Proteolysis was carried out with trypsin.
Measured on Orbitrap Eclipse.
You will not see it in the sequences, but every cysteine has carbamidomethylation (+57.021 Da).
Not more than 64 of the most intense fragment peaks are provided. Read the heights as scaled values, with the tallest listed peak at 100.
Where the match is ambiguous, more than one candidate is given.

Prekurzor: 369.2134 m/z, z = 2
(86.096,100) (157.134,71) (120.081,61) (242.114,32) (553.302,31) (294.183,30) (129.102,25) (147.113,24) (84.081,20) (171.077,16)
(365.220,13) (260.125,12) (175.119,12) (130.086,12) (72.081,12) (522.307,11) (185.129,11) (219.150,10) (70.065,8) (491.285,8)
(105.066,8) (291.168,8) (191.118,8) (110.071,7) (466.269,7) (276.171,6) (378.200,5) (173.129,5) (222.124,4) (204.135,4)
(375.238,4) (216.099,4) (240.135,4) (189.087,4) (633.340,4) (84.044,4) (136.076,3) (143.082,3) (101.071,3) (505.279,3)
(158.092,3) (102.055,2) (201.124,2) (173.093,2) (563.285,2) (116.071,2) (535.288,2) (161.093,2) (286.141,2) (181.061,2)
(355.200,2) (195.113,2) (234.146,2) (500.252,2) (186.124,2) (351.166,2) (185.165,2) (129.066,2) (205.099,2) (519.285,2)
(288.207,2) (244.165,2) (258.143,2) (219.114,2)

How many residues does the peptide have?
7 residues long.

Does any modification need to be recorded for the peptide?
Nope.

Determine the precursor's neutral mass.
736.412 Da, i.e. (m/z − 1.00728) × 2.

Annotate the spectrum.
| m/z | ion |
|---|---|
| 147.113 | y1 +K |
| 294.183 | y2 +F |
| 365.220 | y3 +A |
| 466.269 | y4 +T |
| 553.302 | y5 +S |
| 185.129 | b2 +AL |
| 129.102 | y1-H2O |
| 130.086 | y1-NH3 |
| 276.171 | y2-H2O |
| 535.288 | y5-H2O |
| 355.200 | b4-H2O |
| 157.134 | a2 |
| 244.165 | a3 |
| 161.093 | internal ST-CO |
| 171.077 | internal ST-H2O |
| 173.093 | internal TA |
| 173.129 | internal LS-CO |
| 189.087 | internal ST |
| 191.118 | internal AF-CO |
| 201.124 | internal LS |
| 219.114 | internal AF |
| 242.114 | internal STA-H2O |
| 260.125 | internal STA |
| 84.081 | Imm-K-NH3 |
| 86.096 | Imm-L/I |
| 120.081 | Imm-F |

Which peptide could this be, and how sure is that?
{"ALSTAFK": 0.99}

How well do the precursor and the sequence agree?
Referenced to the computed m/z of 369.2132, the error is +0.4 ppm.

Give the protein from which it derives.
Thioredoxin, putative (TGME49_209950, A0A125YN61), residues 183 to 189.